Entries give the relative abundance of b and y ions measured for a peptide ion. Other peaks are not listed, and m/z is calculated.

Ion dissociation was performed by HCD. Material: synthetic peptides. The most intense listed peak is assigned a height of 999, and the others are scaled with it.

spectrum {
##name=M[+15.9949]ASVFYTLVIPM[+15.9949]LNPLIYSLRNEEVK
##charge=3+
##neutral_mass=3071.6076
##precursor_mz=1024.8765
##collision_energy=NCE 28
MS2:
147.1128 ; intensité 30 <y1>
219.0798 ; intensité 306 <b2>
246.1812 ; intensité 47 <y2>
306.1118 ; intensité 98 <b3>
405.1802 ; intensité 59 <b4>
552.2487 ; intensité 83 <b5>
715.3120 ; intensité 23 <b6>
730.9090 ; intensité 31 <y12++>
774.4105 ; intensité 34 <y6>
929.4437 ; intensité 65 <b8>
966.5166 ; intensité 999 <y16++>
974.5266 ; intensité 41 <y8>
1023.0587 ; intensité 376 <y17++>
1028.5121 ; intensité 61 <b9>
1072.5928 ; intensité 236 <y18++>
1129.1349 ; intensité 129 <y19++>
1137.5898 ; intensité 79 <y9>
1141.5962 ; intensité 33 <b10>
1179.6587 ; intensité 258 <y20++>
1261.1903 ; intensité 200 <y21++>
1334.7246 ; intensité 177 <y22++>
1384.2588 ; intensité 49 <y23++>
1427.7748 ; intensité 49 <y24++>
1460.8108 ; intensité 97 <y12>
1932.0259 ; intensité 66 <y16>
}

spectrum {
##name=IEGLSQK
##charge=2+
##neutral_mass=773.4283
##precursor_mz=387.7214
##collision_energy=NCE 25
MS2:
147.1128 ; intensité 89 <y1>
243.1339 ; intensité 709 <b2>
275.1714 ; intensité 73 <y2>
300.1554 ; intensité 75 <b3>
362.2034 ; intensité 192 <y3>
475.2875 ; intensité 30 <y4>
532.3090 ; intensité 999 <y5>
661.3515 ; intensité 468 <y6>
}

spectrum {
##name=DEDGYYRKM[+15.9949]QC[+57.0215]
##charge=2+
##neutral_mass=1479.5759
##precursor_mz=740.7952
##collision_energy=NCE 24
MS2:
179.0485 ; intensité 99 <y1>
245.0768 ; intensité 102 <b2>
307.1071 ; intensité 86 <y2>
360.1038 ; intensité 49 <b3>
417.1252 ; intensité 60 <b4>
454.1425 ; intensité 108 <y3>
532.7363 ; intensité 22 <y7++>
561.2469 ; intensité 999 <y8++>
580.1885 ; intensité 45 <b5>
582.2374 ; intensité 65 <y4>
587.7453 ; intensité 14 <b9++>
618.7604 ; intensité 376 <y9++>
651.7746 ; intensité 430 <b10++>
683.2817 ; intensité 624 <y10++>
738.3386 ; intensité 74 <y5>
899.3530 ; intensité 57 <b7>
901.4019 ; intensité 118 <y6>
1027.4480 ; intensité 85 <b8>
1064.4652 ; intensité 19 <y7>
1121.4867 ; intensité 32 <y8>
1174.4834 ; intensité 66 <b9>
1236.5135 ; intensité 35 <y9>
}

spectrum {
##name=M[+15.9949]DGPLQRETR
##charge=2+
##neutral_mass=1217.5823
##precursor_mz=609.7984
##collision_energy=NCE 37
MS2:
175.1190 ; intensité 122 <y1>
263.0696 ; intensité 21 <b2>
276.1666 ; intensité 231 <y2>
320.0911 ; intensité 9 <b3>
345.1881 ; intensité 6 <y5++>
401.7301 ; intensité 3 <y6++>
405.2092 ; intensité 24 <y3>
450.2565 ; intensité 19 <y7++>
478.7672 ; intensité 999 <y8++>
536.2807 ; intensité 24 <y9++>
561.3104 ; intensité 3 <y4>
689.3689 ; intensité 3 <y5>
943.4302 ; intensité 12 <b8>
956.5272 ; intensité 3 <y8>
1044.4779 ; intensité 3 <b9>
}